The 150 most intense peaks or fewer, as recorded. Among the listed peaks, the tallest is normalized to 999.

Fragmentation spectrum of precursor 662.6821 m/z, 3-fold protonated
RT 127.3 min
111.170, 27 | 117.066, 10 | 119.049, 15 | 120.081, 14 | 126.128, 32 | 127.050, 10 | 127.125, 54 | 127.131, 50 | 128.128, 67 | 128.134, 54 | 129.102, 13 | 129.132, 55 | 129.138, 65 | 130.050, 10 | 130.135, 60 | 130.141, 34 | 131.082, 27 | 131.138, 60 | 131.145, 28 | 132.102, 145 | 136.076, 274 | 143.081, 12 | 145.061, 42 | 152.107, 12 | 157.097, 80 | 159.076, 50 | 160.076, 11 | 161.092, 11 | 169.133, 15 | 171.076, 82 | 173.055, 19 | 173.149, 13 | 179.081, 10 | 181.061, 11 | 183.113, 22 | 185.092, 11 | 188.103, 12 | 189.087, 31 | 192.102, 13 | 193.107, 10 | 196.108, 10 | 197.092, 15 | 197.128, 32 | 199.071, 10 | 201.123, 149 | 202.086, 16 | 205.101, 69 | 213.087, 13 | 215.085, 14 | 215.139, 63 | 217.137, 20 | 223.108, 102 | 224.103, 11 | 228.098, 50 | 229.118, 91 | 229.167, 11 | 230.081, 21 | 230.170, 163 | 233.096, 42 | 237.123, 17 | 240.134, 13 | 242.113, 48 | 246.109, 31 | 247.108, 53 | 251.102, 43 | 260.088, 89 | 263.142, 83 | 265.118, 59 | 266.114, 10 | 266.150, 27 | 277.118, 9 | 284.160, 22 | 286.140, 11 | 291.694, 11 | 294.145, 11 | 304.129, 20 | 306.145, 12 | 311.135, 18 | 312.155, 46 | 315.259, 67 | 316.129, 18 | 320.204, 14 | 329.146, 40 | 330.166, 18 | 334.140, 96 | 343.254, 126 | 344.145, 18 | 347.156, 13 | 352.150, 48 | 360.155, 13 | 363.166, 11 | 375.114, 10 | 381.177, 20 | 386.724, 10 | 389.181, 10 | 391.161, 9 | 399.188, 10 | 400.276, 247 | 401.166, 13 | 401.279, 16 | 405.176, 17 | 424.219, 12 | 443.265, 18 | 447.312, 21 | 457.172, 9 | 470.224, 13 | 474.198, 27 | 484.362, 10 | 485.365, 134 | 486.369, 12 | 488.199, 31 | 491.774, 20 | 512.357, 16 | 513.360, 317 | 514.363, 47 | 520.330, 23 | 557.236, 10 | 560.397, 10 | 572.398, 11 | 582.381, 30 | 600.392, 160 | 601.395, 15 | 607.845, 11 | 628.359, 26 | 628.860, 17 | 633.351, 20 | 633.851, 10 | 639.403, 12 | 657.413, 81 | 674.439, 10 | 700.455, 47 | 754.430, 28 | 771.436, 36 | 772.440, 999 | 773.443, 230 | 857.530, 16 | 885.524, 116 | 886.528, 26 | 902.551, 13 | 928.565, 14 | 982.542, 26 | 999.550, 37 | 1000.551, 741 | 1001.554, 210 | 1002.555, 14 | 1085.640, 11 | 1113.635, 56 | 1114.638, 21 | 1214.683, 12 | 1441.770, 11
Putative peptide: [TMT6plex]-LGISGDIDLTSASYTMI (99%)
Calculated mass: 1985.0230 Da; Mass error: +0.7 ppm; Bonds covered: 12 of 16; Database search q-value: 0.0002; Precursor neutral mass: 1985.024 Da; Order not fixed by the main ion series: S11-T15
Explained peaks:
117.07 → internal-SG-CO
126.13 → reporter
127.05 → internal-SG-H2O
127.13 → reporter
127.13 → reporter
128.13 → reporter
128.13 → reporter
129.13 → reporter
129.14 → reporter
130.14 → reporter
130.14 → reporter
131.08 → internal-SA-CO
131.14 → reporter
131.15 → reporter
132.10 → y1
136.08 → imm. Y
145.06 → internal-SG
159.08 → internal-SA
161.09 → internal-TS-CO
171.08 → internal-TS-H2O
173.06 → internal-GD
183.11 → internal-IS-H2O
189.09 → internal-TS
197.13 → internal-LT-H2O
201.12 → internal-IS
205.10 → internal-TM-CO
215.09 → internal-TM-H2O
215.14 → internal-LT
223.11 → internal-SY-CO
228.10 → internal-SAS-H2O
229.12 → internal-DI
230.17 → cleaved tag
233.10 → internal-TM
237.12 → internal-YT-CO
246.11 → internal-SAS
247.11 → internal-YT-H2O
251.10 → internal-SY
260.09 → internal-SGD
263.14 → y2
265.12 → internal-YT
286.14 → internal-GDI
312.16 → internal-DLT-H2O
315.26 → a1
330.17 → internal-DLT
334.14 → internal-SYT-H2O
343.25 → b1
344.15 → internal-DID
347.16 → internal-TSAS
352.15 → internal-SYT
400.28 → b2
401.17 → internal-GDID
401.28 → b2 isotope
485.37 → a3
486.37 → a3 isotope
513.36 → b3
514.36 → b3 isotope
572.40 → a4
582.38 → b4-H2O
600.39 → b4
601.40 → b4 isotope
639.40 → b5-H2O
657.41 → b5
754.43 → b6-H2O
772.44 → b6
773.44 → b6 isotope
857.53 → a7
885.52 → b7
886.53 → b7 isotope
982.54 → b8-H2O
1000.55 → b8
1001.55 → b8 isotope
1002.56 → b8 2nd isotope
1085.64 → a9
1113.64 → b9
1114.64 → b9 isotope
1214.68 → b10
1441.77 → b13-H2O

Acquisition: Material from Homo sapiens was analysed. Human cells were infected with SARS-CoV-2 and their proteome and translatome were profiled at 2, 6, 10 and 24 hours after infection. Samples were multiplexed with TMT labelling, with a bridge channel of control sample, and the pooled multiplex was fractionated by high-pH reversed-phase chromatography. Conditions of this sample: run type: fraction series; material: cells; fraction: 4. Enzyme: trypsin. The instrument in this experiment was Q Exactive HF; ions were fragmented by HCD.